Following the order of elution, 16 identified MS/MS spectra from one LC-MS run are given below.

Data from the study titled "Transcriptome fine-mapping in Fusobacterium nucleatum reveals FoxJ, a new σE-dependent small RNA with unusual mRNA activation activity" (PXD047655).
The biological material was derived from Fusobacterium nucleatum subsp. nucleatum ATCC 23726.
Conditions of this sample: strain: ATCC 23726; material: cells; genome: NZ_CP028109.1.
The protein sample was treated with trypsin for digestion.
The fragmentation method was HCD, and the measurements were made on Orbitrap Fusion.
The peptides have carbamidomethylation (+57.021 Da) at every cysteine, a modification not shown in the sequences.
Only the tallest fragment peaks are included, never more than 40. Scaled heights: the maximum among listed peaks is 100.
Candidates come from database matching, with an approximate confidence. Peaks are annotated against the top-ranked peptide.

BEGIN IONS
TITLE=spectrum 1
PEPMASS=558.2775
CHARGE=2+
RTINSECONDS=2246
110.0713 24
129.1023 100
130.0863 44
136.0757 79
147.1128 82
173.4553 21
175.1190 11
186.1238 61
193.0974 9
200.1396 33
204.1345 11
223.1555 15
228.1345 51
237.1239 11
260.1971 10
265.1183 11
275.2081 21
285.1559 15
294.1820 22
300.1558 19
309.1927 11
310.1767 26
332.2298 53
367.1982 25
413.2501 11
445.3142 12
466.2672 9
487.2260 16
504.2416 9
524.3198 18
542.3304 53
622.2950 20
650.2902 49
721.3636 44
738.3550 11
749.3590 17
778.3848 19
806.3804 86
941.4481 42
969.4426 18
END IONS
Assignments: 147.1128 y1, 310.1767 y2, 367.1982 y3, 466.2672 y4, 487.2260 b5, 650.2902 b6, 749.3590 b7, 806.3804 b8, 969.4426 b9, 129.1023 y1-H2O, 130.0863 y1-NH3, 622.2950 a6, 721.3636 a7, 778.3848 a8, 941.4481 a9, 136.0757 immonium Y
Ranking:
1. RSGEGYVGYK: high
Chemical formula: C49H74N14O16 | Theoretical neutral mass: 1114.5407 Da | Mass error: -0.2 ppm | Backbone bonds with an ion: 5 of 9 | Stretches of unproven order: R1-G5

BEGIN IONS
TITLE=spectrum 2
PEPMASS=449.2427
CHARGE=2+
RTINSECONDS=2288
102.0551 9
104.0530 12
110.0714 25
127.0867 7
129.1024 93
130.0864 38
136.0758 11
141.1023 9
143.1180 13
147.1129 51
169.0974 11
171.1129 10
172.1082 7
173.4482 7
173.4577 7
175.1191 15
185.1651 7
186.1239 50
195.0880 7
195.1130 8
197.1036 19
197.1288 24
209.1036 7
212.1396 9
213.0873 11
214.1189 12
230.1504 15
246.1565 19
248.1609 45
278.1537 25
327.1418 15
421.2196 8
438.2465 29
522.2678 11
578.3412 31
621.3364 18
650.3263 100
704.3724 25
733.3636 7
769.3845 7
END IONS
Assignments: 147.1129 y1, 248.1609 y2, 438.2465 b4, 650.3263 b6, 129.1024 y1-H2O, 130.0864 y1-NH3, 230.1504 y2-H2O, 421.2196 b4-NH3, 733.3636 b7-H2O, 197.1288 a2
Ranking:
1. [Gln->pyro-Glu]-QIGRPDTK: fairly high
Chemical formula: C38H64N12O13 | Theoretical neutral mass: 896.4716 Da | Mass error: -0.8 ppm | Backbone bonds with an ion: 3 of 7 | Stretches of unproven order: Q1-R4, P5-D6

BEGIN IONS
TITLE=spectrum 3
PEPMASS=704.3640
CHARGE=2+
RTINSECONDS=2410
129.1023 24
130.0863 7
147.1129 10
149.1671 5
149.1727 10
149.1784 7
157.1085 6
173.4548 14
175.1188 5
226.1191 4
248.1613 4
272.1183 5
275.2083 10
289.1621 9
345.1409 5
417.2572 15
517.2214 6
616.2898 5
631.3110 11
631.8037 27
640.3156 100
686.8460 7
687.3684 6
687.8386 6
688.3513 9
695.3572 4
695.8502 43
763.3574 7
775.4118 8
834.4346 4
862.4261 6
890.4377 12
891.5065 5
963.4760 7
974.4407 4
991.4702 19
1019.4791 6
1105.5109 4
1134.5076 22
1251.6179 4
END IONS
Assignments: 147.1129 y1, 417.2572 y3, 891.5065 y7, 1251.6179 y10, 517.2214 b4, 616.2898 b5, 763.3574 b6, 862.4261 b7, 991.4702 b8, 1105.5109 b9, 631.3110 b10(2+), 129.1023 y1-H2O, 130.0863 y1-NH3, 775.4118 y6-NH3, 974.4407 b8-NH3, 834.4346 a7, 963.4760 a8, 695.3572 precursor-H2O(2+), 695.8502 precursor-NH3(2+)
Ranking:
1. RCAEVFVENRK: high
Chemical formula: C59H98N20O18S | Theoretical neutral mass: 1406.7089 Da | Mass error: +3.3 ppm | Backbone bonds with an ion: 8 of 10 | Stretches of unproven order: C2-E4

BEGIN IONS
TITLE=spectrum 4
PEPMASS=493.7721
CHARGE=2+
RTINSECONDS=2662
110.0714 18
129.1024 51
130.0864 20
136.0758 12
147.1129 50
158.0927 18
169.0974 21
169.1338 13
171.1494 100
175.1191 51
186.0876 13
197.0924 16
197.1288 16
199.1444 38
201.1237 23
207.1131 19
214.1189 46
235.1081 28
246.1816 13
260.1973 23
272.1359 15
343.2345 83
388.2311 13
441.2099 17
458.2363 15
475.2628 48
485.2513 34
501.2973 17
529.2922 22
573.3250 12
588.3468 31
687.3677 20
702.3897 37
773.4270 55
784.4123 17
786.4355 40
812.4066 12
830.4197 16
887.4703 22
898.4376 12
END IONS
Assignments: 175.1191 y1, 388.2311 y3, 475.2628 y4, 588.3468 y5, 702.3897 y6, 773.4270 y7, 887.4703 y8, 214.1189 b2, 158.0927 y1-NH3, 272.1359 y2-NH3, 458.2363 y4-NH3, 197.0924 b2-NH3
Ranking:
1. VNANLSVNR: high
Chemical formula: C40H71N15O14 | Theoretical neutral mass: 985.5305 Da | Mass error: -0.9 ppm | Backbone bonds with an ion: 7 of 8 | Stretches of unproven order: V7-N8

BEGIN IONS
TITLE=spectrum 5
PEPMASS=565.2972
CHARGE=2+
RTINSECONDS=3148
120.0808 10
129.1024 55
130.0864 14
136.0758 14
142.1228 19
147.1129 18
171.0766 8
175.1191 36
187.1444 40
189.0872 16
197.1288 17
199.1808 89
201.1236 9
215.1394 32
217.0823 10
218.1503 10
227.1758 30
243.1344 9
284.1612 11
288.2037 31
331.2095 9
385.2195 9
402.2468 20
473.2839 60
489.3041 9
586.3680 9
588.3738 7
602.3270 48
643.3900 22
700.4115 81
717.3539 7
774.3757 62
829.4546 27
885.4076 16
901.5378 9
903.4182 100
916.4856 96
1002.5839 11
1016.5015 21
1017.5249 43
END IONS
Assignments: 175.1191 y1, 288.2037 y2, 402.2468 y3, 473.2839 y4, 602.3270 y5, 717.3539 y6, 774.3757 y7, 903.4182 y8, 1016.5015 y9, 227.1758 b2, 385.2195 y3-NH3, 885.4076 y8-H2O, 199.1808 a2, 215.1394 LE-CO internal, 243.1344 LE internal
Ranking:
1. ILEGDEANIR: high
Chemical formula: C47H80N14O18 | Theoretical neutral mass: 1128.5775 Da | Mass error: +2.1 ppm | Backbone bonds with an ion: 9 of 9 | Stretches of unproven order: none

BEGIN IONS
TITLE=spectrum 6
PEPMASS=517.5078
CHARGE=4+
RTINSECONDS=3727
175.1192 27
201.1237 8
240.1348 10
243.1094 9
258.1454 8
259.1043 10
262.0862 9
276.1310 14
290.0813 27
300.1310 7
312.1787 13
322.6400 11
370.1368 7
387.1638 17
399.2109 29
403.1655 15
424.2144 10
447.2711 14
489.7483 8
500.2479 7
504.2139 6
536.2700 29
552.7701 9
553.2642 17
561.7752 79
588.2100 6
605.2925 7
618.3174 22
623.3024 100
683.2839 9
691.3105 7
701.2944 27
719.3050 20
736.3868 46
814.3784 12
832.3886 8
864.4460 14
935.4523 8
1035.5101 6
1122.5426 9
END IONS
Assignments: 175.1192 y1, 312.1787 y2, 399.2109 y3, 536.2700 y4, 623.3024 y5, 736.3868 y6, 864.4460 y7, 489.7483 y8(2+), 1035.5101 y9, 1122.5426 y10, 561.7752 y10(2+), 618.3174 y11(2+), 290.0813 b2, 403.1655 b3, 504.2139 b4, 719.3050 b7, 832.3886 b8, 605.2925 y5-H2O, 424.2144 y7-NH3(2+), 552.7701 y10-H2O(2+), 553.2642 y10-NH3(2+), 701.2944 b7-H2O, 814.3784 b8-H2O, 262.0862 a2, 691.3105 a7, 201.1237 IS internal, 240.1348 ISG-H2O internal, 243.1094 NQ internal, 258.1454 ISG internal, 259.1043 SGN internal, 300.1310 GNQ internal, 387.1638 SGNQ internal
Ranking:
1. CEITGTGLISGNQISHSHR: high
Chemical formula: C84H139N29O30S | Theoretical neutral mass: 2065.9963 Da | Mass error: +2.8 ppm | Backbone bonds with an ion: 15 of 18 | Stretches of unproven order: C1-E2, G5-G7

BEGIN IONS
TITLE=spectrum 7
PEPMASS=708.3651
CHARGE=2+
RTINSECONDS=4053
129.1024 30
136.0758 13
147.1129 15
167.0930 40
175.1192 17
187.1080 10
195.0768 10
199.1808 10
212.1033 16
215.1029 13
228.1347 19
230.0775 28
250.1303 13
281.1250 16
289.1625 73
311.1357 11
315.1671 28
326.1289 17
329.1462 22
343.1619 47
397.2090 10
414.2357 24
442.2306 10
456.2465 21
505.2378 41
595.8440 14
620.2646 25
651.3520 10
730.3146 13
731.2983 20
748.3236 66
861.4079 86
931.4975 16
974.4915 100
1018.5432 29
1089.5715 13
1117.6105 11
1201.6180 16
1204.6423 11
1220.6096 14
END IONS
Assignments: 175.1192 y1, 289.1625 y2, 505.2378 y4, 620.2646 y5, 748.3236 y6, 861.4079 y7, 974.4915 y8, 1201.6180 y11, 215.1029 b2, 329.1462 b4, 442.2306 b5, 730.3146 y6-H2O, 731.2983 y6-NH3, 311.1357 b4-H2O, 187.1080 a2, 414.2357 a5, 228.1347 GGI internal, 230.0775 DN internal, 343.1619 DGGI internal
Ranking:
1. VDGGILIQDTDNR: fairly high
Chemical formula: C58H98N18O23 | Theoretical neutral mass: 1414.7052 Da | Mass error: +7.4 ppm | Backbone bonds with an ion: 9 of 12 | Stretches of unproven order: V1-D2, T10-D11

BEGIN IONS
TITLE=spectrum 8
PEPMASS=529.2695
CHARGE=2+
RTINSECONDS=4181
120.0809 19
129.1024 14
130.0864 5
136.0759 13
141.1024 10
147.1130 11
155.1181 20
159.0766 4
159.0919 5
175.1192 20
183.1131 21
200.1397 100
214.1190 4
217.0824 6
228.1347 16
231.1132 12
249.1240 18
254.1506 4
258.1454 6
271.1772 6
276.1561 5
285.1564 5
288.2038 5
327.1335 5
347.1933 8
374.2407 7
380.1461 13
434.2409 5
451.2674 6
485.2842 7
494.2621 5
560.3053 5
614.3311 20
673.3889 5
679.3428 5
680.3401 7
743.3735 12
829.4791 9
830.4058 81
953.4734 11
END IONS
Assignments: 175.1192 y1, 288.2038 y2, 451.2674 y3, 614.3311 y4, 743.3735 y5, 830.4058 y6, 228.1347 b2, 271.1772 y2-NH3, 434.2409 y3-NH3, 200.1397 a2, 217.0824 SE internal, 327.1335 YY internal, 380.1461 SEY internal, 136.0759 immonium Y
Ranking:
1. NISEYYLR: high
Chemical formula: C48H72N12O15 | Theoretical neutral mass: 1056.5240 Da | Mass error: +0.4 ppm | Backbone bonds with an ion: 6 of 7 | Stretches of unproven order: N1-I2

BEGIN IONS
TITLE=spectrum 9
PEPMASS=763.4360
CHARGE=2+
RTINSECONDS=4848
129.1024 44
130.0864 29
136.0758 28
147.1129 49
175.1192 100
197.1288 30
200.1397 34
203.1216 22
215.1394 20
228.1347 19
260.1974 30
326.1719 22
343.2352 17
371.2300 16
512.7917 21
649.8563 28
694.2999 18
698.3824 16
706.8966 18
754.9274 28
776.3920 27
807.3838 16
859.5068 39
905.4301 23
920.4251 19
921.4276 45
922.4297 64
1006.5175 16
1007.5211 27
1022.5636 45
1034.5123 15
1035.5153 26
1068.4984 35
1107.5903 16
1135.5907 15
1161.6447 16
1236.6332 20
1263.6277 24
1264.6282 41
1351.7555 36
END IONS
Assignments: 175.1192 y1, 859.5068 y7, 1022.5636 y8, 706.8966 y11(2+), 512.7917 b8(2+), 1351.7555 b11, 1161.6447 y9-NH3, 649.8563 y10-NH3(2+), 698.3824 y11-NH3(2+), 754.9274 precursor-NH3(2+), 136.0758 immonium Y
Ranking:
1. IPHRYPFLLVDR: fairly high
Chemical formula: C73H112N20O16 | Theoretical neutral mass: 1524.8565 Da | Mass error: +0.6 ppm | Backbone bonds with an ion: 5 of 11 | Stretches of unproven order: P2-R4, P6-L8, L9-D11

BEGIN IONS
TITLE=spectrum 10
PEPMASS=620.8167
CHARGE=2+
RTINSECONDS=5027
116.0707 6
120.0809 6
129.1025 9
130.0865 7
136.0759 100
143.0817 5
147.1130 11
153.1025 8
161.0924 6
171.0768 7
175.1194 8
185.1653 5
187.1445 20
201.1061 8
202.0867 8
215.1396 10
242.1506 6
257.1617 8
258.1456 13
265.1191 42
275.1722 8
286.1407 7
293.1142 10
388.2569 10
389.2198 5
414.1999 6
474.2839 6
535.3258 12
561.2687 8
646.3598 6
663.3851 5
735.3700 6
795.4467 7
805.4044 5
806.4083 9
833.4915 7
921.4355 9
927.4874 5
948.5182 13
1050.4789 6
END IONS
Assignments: 147.1130 y1, 275.1722 y2, 388.2569 y3, 535.3258 y4, 663.3851 y5, 833.4915 y7, 948.5182 y8, 293.1142 b2, 129.1025 y1-H2O, 130.0865 y1-NH3, 257.1617 y2-H2O, 258.1456 y2-NH3, 646.3598 y5-NH3, 265.1191 a2, 242.1506 LQ internal, 286.1407 DGL internal, 389.2198 LQF internal, 414.1999 DGLQ internal, 120.0809 immonium F, 136.0759 immonium Y
Ranking:
1. YEDGLQFLQK: high
Chemical formula: C57H85N13O18 | Theoretical neutral mass: 1239.6136 Da | Mass error: +4.3 ppm | Backbone bonds with an ion: 7 of 9 | Stretches of unproven order: Y1-E2, G4-L5

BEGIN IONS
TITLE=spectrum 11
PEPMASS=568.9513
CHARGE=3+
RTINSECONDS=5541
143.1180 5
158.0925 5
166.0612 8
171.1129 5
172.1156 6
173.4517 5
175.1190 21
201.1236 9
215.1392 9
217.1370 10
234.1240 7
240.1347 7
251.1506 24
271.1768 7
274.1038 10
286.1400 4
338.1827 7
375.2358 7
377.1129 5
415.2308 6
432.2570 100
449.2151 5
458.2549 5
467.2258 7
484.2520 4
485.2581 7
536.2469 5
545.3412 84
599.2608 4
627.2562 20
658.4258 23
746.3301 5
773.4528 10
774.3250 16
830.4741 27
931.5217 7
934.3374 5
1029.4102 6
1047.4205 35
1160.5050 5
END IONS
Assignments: 175.1190 y1, 375.2358 y3, 432.2570 y4, 545.3412 y5, 658.4258 y6, 773.4528 y7, 830.4741 y8, 931.5217 y9, 251.1506 b2, 338.1827 b3, 467.2258 b4, 627.2562 b5, 774.3250 b6, 1047.4205 b9, 1160.5050 b10, 158.0925 y1-NH3, 271.1768 y2-NH3, 415.2308 y4-NH3, 449.2151 b4-H2O, 1029.4102 b9-H2O, 599.2608 a5, 746.3301 a6, 143.1180 LG-CO internal, 171.1129 LG internal, 201.1236 SL internal, 274.1038 TGD internal, 286.1400 GDI internal, 377.1129 SEC internal
Ranking:
1. IHSECFTGDILGSLR: high
Chemical formula: C73H117N21O24S | Theoretical neutral mass: 1703.8301 Da | Mass error: +1.2 ppm | Backbone bonds with an ion: 12 of 14 | Stretches of unproven order: I1-H2, S13-L14

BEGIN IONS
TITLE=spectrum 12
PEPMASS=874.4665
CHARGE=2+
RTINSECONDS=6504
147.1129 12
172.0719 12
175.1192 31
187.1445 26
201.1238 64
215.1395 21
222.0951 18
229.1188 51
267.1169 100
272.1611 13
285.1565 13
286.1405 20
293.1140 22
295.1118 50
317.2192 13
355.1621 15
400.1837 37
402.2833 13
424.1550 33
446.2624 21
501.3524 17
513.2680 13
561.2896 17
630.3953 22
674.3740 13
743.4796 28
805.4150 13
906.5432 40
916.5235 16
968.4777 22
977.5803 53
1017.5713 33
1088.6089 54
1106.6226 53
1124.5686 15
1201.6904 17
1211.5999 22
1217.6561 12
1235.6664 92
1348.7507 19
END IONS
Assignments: 175.1192 y1, 402.2833 y3, 501.3524 y4, 630.3953 y5, 743.4796 y6, 906.5432 y7, 977.5803 y8, 1106.6226 y9, 1235.6664 y10, 1348.7507 y11, 229.1188 b2, 286.1405 b3, 400.1837 b4, 513.2680 b5, 1088.6089 y9-H2O, 1217.6561 y10-H2O, 201.1238 a2, 172.0719 GN internal, 285.1565 LGN internal
Ranking:
1. DLGNIEEAYIEVVKR: high
Chemical formula: C77H126N20O26 | Theoretical neutral mass: 1746.9152 Da | Mass error: +1.8 ppm | Backbone bonds with an ion: 12 of 14 | Stretches of unproven order: D1-L2, V13-K14
Likely interfering peptide: MYEISGVYMLDEGLK, 2+, precursor 874.42. Ions: 147.1129 y1, 295.1118 b2, 317.2192 y3, 424.1550 b3, 446.2624 y4, 561.2896 y5, 674.3740 y6, 805.4150 y7, 968.4777 y8, 1124.5686 y10, 1211.5999 y11

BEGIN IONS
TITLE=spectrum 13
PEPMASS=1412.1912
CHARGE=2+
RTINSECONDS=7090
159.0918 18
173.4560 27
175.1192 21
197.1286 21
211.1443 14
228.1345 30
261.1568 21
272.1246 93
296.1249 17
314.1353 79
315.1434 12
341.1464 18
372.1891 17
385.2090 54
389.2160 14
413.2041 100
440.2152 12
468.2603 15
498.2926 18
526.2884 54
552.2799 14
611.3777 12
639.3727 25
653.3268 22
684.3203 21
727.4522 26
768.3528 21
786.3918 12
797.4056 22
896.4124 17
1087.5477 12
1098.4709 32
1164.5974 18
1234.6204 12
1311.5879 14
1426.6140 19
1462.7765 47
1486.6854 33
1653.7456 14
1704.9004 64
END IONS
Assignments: 261.1568 y2, 389.2160 y3, 552.2799 y4, 653.3268 y5, 768.3528 y6, 896.4124 y7, 1098.4709 y9, 1311.5879 y11, 1426.6140 y12, 1653.7456 y14, 272.1246 b3, 385.2090 b4, 797.4056 b8, 372.1891 y3-NH3, 296.1249 PTD-H2O internal, 314.1353 PTD internal, 413.2041 PTDV internal, 526.2884 PTDVI internal, 639.3727 PTDVIL internal
Ranking:
1. AAEIPTDVILFNIDNVSDQDTYQNK: high
Chemical formula: C123H191N31O45 | Theoretical neutral mass: 2822.3610 Da | Mass error: +2.4 ppm | Backbone bonds with an ion: 13 of 24 | Stretches of unproven order: A1-E3, P5-V8, I9-F11, N12-I13, N15-V16, S17-D18, N24-K25

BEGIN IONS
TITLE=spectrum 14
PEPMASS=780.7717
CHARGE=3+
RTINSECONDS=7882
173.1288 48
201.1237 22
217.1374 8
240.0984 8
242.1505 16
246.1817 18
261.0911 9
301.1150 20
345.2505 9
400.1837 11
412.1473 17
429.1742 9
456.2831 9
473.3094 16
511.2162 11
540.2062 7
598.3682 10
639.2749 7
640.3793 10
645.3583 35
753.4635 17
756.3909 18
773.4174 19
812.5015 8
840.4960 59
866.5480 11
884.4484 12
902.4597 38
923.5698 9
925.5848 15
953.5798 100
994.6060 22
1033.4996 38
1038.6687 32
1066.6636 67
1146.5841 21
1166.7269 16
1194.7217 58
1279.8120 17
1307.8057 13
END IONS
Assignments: 246.1817 y2, 345.2505 y3, 173.1288 y3(2+), 473.3094 y4, 645.3583 y6, 773.4174 y7, 902.4597 y8, 1033.4996 y9, 1146.5841 y10, 201.1237 b2, 598.3682 b6, 840.4960 b8, 953.5798 b9, 1066.6636 b10, 1194.7217 b11, 1307.8057 b12, 456.2831 y4-NH3, 756.3909 y7-NH3, 884.4484 y8-H2O, 812.5015 a8, 925.5848 a9, 1038.6687 a10, 1166.7269 a11, 1279.8120 a12, 242.1505 IQ internal, 261.0911 ME internal, 301.1150 QGD internal, 400.1837 GDQV internal, 429.1742 QGDQ internal
Ranking:
1. SLAGLRLELIQLMEQGDQVVK: fairly high
Chemical formula: C102H178N28O32S | Theoretical neutral mass: 2339.2883 Da | Mass error: +2.1 ppm | Backbone bonds with an ion: 13 of 20 | Stretches of unproven order: S1-L2, A3-R6, L7-E8, G16-D17, V20-K21

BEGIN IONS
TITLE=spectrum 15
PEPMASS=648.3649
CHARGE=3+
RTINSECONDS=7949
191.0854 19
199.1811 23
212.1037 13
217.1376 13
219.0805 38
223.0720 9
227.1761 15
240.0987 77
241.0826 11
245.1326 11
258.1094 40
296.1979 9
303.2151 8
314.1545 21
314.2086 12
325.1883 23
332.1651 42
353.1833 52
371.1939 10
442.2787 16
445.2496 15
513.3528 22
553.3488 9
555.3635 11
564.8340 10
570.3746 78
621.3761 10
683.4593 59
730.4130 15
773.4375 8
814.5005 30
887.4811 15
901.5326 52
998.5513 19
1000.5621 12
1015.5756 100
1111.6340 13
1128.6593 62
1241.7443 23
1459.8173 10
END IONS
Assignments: 303.2151 y2, 513.3528 y4, 570.3746 y5, 683.4593 y6, 814.5005 y7, 901.5326 y8, 1015.5756 y9, 1128.6593 y10, 564.8340 y10(2+), 1241.7443 y11, 621.3761 y11(2+), 1459.8173 y13, 730.4130 y13(2+), 258.1094 b2, 371.1939 b3, 553.3488 y5-NH3, 998.5513 y9-NH3, 1111.6340 y10-NH3, 240.0987 b2-H2O, 241.0826 b2-NH3, 353.1833 b3-H2O, 191.0854 SM-CO internal, 199.1811 LL-CO internal, 217.1376 ML-CO internal, 219.0805 SM internal, 227.1761 LL internal, 245.1326 ML internal, 296.1979 LLS-H2O internal, 314.1545 LSM-H2O internal, 314.2086 LLS internal, 332.1651 LSM internal, 445.2496 LLSM internal
Ranking:
1. EQLLSMLLNSMLGPIRK: high
Chemical formula: C85H151N23O24S2 | Theoretical neutral mass: 1942.0744 Da | Mass error: -0.8 ppm | Backbone bonds with an ion: 12 of 16 | Stretches of unproven order: E1-Q2, S5-M6, P14-I15, R16-K17

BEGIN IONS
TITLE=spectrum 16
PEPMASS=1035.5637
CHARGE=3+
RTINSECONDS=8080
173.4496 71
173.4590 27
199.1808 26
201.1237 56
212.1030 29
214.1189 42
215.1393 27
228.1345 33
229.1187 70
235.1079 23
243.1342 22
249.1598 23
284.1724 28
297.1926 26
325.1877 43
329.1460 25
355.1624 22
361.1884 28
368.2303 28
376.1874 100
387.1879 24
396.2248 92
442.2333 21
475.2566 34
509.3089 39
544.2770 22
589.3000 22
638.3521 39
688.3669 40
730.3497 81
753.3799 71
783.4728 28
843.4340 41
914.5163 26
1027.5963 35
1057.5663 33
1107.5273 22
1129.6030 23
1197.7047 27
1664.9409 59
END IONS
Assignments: 284.1724 y2, 783.4728 y7, 914.5163 y8, 1027.5963 y9, 1197.7047 y11, 1664.9409 y16, 229.1187 b2, 376.1874 b3, 475.2566 b4, 589.3000 b5, 688.3669 b6, 201.1237 a2, 212.1030 PGG internal, 228.1345 GGL internal, 325.1877 PGGL internal, 355.1624 DPAA internal, 361.1884 FVN internal, 396.2248 PGGLA internal, 509.3089 PGGLAI internal
Ranking:
1. DLFVNVPGGLAIEDPAADLAVLMSILSVHK: fairly high
Chemical formula: C141H230N34O42S | Theoretical neutral mass: 3103.6628 Da | Mass error: +2.1 ppm | Backbone bonds with an ion: 11 of 29 | Stretches of unproven order: D1-L2, P7-D14, P15-L19, A20-V21, S24-V28, H29-K30